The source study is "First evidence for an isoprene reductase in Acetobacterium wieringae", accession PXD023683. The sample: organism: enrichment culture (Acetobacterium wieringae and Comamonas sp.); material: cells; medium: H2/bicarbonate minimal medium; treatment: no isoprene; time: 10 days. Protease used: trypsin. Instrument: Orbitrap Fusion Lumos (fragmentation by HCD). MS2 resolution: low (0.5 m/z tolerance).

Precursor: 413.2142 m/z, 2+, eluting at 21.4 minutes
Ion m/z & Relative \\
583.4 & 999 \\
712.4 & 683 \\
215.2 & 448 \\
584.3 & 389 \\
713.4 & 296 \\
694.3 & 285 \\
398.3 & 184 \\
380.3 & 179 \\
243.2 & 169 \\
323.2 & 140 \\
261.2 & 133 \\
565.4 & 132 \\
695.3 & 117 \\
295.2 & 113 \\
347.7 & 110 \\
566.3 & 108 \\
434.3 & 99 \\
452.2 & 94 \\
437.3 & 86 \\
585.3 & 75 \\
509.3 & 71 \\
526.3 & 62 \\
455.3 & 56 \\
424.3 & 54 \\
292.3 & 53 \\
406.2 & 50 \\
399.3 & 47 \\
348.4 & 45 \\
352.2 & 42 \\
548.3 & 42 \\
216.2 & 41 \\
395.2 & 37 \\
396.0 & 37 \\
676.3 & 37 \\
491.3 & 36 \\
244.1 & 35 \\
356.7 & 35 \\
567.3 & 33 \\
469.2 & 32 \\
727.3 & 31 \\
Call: IEGGAHGGK
How sure: very high, 99%
Alternatives: none
Mods: none | Monoisotopic mass: 824.4141 Da | Mass error: -0.3 ppm | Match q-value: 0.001 | Neutral mass: 824.414 Da | Specificity: one end was not made by the enzyme
Assignments: 215.2 (a2), 243.2 (b2), 261.2 (y3), 292.3 (y7^2+), 347.7 (y8-18^2+), 356.7 (y8^2+), 380.3 (y4-18), 398.3 (y4), 399.3 (y4 isotope), 452.2 (y5-17), 469.2 (y5), 509.3 (y6-17), 526.3 (y6), 565.4 (b6), 583.4 (y7), 584.3 (y7 isotope), 694.3 (y8-18), 695.3 (y8-18 isotope), 712.4 (y8), 713.4 (y8 isotope)